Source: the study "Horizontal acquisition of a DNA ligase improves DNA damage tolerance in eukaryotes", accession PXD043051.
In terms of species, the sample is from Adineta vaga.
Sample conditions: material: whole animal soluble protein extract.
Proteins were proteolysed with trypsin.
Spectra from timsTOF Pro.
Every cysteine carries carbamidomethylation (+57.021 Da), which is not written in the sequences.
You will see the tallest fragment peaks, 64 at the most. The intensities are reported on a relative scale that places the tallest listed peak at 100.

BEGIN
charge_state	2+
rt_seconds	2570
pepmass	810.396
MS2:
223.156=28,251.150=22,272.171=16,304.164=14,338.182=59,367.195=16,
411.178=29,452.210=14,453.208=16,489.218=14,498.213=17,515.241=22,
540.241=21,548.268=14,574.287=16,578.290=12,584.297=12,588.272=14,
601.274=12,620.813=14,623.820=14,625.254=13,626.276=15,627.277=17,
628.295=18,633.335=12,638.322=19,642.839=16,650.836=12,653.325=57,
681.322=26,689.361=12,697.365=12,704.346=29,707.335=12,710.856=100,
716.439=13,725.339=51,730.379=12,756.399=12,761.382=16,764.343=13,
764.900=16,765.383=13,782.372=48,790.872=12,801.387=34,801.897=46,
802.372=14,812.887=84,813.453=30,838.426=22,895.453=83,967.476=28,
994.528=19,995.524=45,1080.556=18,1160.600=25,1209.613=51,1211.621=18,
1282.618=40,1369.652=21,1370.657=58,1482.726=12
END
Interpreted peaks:
- y2 +YR, 338.18
- y3 +D, 453.21
- y4 +S, 540.24
- y5 +I, 653.33
- y6 +E, 782.37
- y7 +I, 895.45
- y8 +V, 994.53
- y10 +SQ, 1209.61
- y11 +C, 1369.65
- y12 +L, 1482.73
- b2 +HL, 251.15
- b3 +C, 411.18
- b4 +S, 498.21
- b5 +Q, 626.28
- b6 +V, 725.34
- b7 +I, 838.43
- b8 +E, 967.48
- b9 +I, 1080.56
- b10^2+ +S, 584.30
- b11 +D, 1282.62
- b6-H2O, 707.34
- a2, 223.16
- prec-H2O^2+, 801.39
Hits: {"HLCSQVIEISDYR": "99%"}
Formula: C69H110N20O23S
Monoisotopic mass: 1618.7773 Da
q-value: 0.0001
Observed mass: 1618.777 Da
Order not shown by the fragments: Y12-R13